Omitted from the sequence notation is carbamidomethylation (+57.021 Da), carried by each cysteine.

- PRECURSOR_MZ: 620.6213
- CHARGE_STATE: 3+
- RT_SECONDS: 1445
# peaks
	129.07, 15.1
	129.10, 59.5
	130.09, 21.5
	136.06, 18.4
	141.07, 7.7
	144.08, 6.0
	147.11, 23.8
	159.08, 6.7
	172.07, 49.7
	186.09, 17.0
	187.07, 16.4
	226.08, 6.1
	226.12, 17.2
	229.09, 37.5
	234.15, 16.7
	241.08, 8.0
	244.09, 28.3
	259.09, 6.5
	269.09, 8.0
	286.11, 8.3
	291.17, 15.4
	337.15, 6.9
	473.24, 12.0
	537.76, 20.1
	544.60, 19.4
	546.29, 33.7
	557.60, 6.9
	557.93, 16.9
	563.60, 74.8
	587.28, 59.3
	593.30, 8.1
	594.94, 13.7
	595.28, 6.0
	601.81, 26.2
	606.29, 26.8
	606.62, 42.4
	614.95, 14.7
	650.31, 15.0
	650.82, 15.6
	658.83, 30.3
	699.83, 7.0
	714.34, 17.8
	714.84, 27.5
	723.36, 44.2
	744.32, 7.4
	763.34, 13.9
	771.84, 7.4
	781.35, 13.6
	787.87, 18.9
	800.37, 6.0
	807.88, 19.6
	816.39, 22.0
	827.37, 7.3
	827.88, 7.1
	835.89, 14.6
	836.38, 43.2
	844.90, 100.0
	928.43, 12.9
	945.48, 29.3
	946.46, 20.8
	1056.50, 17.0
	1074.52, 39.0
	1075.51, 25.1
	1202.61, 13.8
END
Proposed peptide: [Carbamyl]-GAGGEENKENERPSAGSK
Match probability: 0.99
Modified residues: carbamylation on the N-terminus; Elemental formula: C72H118N26O32; Calculated monoisotopic mass: 1858.8405 Da; Precursor mass error: +0.8 ppm; Bonds covered: 13 of 17; Residues the ladder does not order: N10-R12, P13-A15
Peaks accounted for: 147.11 (y1+), 234.15 (y2+), 291.17 (y3+), 546.29 (y6+), 945.48 (y9+), 473.24 (y9++), 1074.52 (y10+), 537.76 (y10++), 1202.61 (y11+), 601.81 (y11++), 658.83 (y12++), 723.36 (y13++), 787.87 (y14++), 816.39 (y15++), 544.60 (y15+++), 844.90 (y16++), 563.60 (y16+++), 587.28 (y17+++), 172.07 (b2+), 229.09 (b3+), 286.11 (b4+), 129.10 (y1-H2O+), 130.09 (y1-NH3+), 1056.50 (y10-H2O+), 593.30 (y11-NH3++), 650.31 (y12-NH3++), 714.34 (y13-H2O++), 714.84 (y13-NH3++), 807.88 (y15-NH3++), 835.89 (y16-H2O++), 836.38 (y16-NH3++), 144.08 (a2+), 614.95 (parent-NH3+++), 129.07 (int. AG), 141.07 (int. SA-H2O), 159.08 (int. SA), 186.09 (int. AGG), 187.07 (int. GE), 226.08 (int. EN-H2O), 241.08 (int. EE-H2O), 244.09 (int. EN), 259.09 (int. EE), 650.82 (y12-NH3++ isotope)

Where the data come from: Species sampled: Homo sapiens. Sample conditions: method: shotgun proteomics, Q Exactive. For digestion, trypsin was used. Spectra were acquired by HCD fragmentation.